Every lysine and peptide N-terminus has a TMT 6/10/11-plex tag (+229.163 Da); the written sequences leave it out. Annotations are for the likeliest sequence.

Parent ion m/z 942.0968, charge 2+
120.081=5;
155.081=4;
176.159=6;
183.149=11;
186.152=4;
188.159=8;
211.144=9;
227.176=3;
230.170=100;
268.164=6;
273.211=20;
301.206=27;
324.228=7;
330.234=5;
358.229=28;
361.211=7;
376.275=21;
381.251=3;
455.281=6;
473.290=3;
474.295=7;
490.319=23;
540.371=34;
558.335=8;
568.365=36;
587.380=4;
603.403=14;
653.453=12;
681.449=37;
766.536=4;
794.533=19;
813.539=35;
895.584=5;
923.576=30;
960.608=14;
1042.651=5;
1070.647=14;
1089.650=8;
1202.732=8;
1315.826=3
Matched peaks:
376.275,y1 +K
490.319,y2 +N
603.403,y3 +L
813.539,y5 +PL
960.608,y6 +F
1089.650,y7 +E
1202.732,y8 +L
1315.826,y9 +L
301.206,b1 +A
358.229,b2 +G
455.281,b3 +P
568.365,b4 +I
681.449,b5 +L
794.533,b6 +L
923.576,b7 +E
1070.647,b8 +F
473.290,y2-NH3
273.211,a1
330.234,a2
540.371,a4
653.453,a5
766.536,a6
895.584,a7
1042.651,a8
155.081,int. GP
183.149,int. PI-CO
211.144,int. PI
227.176,int. IL
268.164,int. GPI
324.228,int. PIL
381.251,int. GPIL
120.081,Imm-F
230.170,cleaved tag
Assignment: AGPILLEFPLLNK 0.99
Modifications: only the fixed ones
Chemical formula: C85[13C]8H153N17[15N]2O21
Calculated monoisotopic mass: 1882.1698 Da
Precursor mass error: +4.9 ppm
Matched intensity: 93%
Bonds covered: 11 of 12
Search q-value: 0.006
Observed mass: 1882.179 Da
Order not shown by the fragments: P9-L10

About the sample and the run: Cleaved with trypsin. The fragmentation method was HCD.